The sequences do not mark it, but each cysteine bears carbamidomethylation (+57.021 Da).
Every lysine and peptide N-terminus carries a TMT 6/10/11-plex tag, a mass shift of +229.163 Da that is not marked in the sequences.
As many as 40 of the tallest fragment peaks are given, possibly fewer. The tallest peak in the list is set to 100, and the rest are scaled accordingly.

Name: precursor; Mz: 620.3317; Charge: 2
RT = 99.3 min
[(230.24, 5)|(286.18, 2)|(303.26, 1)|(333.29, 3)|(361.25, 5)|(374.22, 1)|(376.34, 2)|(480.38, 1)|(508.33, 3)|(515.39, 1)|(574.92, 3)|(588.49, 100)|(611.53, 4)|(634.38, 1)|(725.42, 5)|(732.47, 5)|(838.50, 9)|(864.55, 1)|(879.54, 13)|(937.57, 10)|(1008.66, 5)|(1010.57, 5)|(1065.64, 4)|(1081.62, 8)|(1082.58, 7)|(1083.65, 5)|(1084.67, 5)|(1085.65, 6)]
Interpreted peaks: 303.26: y3, 515.39: y5, 732.47: y7, 879.54: y8, 361.25: b1, 508.33: b2, 725.42: b4, 838.50: b5, 937.57: b6, 1008.66: b7, 1065.64: b8, 286.18: y3-NH3, 333.29: a1, 480.38: a2, 611.53: precursor-H2O^2+
Potential peptides:
* MFGCLVAGR (confident, 99%)
Modifications: only the fixed ones
Chemical formula: C51[13C]4H91N14[15N]O13S2
Calculated monoisotopic mass: 1238.6467 Da
Bonds covered: 7 of 8
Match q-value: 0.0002
Protein match: Protein Hikeshi (HIKESHI, Q53FT3)

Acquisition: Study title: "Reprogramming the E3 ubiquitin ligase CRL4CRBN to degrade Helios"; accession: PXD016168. Organism: Homo sapiens. Recorded for this sample: run type: fraction series; strain: Jurkat; material: cells; health: T-cell acute lymphoblastic leukemia cell line; time: 4 hours; tmt channels: vehicle (DMSO) x3, ALV1 1 µM, ALV2 1 µM; fraction: 16. Proteolysis was carried out with trypsin. Note that the data were acquired on Orbitrap Fusion Lumos with CID fragmentation. Fragments were measured at unit resolution, so match them within 0.5 m/z.